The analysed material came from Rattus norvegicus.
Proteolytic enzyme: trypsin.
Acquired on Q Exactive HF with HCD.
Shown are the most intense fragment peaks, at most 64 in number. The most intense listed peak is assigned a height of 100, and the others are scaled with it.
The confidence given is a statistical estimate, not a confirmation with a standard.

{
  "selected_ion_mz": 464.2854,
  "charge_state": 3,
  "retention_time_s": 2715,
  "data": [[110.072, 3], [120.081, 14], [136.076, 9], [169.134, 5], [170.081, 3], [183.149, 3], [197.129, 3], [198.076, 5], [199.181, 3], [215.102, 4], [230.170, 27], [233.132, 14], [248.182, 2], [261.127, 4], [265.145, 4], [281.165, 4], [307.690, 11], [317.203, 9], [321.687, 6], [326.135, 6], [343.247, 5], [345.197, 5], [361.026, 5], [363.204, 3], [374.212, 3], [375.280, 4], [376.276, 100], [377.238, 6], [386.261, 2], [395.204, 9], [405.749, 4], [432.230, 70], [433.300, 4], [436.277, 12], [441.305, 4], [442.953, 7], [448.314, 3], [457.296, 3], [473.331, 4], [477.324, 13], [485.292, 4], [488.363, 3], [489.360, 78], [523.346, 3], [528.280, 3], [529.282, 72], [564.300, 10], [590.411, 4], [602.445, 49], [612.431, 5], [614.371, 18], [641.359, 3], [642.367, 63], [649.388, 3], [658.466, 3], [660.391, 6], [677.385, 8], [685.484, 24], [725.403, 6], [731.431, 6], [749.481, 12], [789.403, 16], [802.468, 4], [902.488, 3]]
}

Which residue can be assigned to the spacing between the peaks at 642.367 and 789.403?
Subtraction gives 147.036, which matches the residue mass of methionine (M) with oxidation (147.035).

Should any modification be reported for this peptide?
Yes. Mods: a TMT 6/10/11-plex tag on the N-terminus, oxidation on M5 and a TMT 6/10/11-plex tag on K8.

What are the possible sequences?
(tmt)-SDPIM(ox)LLK(tmt) [99%]

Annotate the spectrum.
376.276 = y1, 489.360 = y2, 529.282 = b3, 432.230 = b2, 642.367 = b4, 602.445 = y3, 230.170 = tag ion, 685.484 = y4-CH4SO, 614.371 = a4, 789.403 = b5, 233.132 = internal IM(ox)-CO, 749.481 = y4, 317.203 = b1, 442.953 = precursor-CH4SO+++, 725.403 = b5-CH4SO, 261.127 = internal IM(ox), 902.488 = b6, 374.212 = internal IM(ox)L

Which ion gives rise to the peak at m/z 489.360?
m/z: 489.360 | Ion: y2 | Description: the last 2 residues (LK), charge 1+

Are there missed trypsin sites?
None present.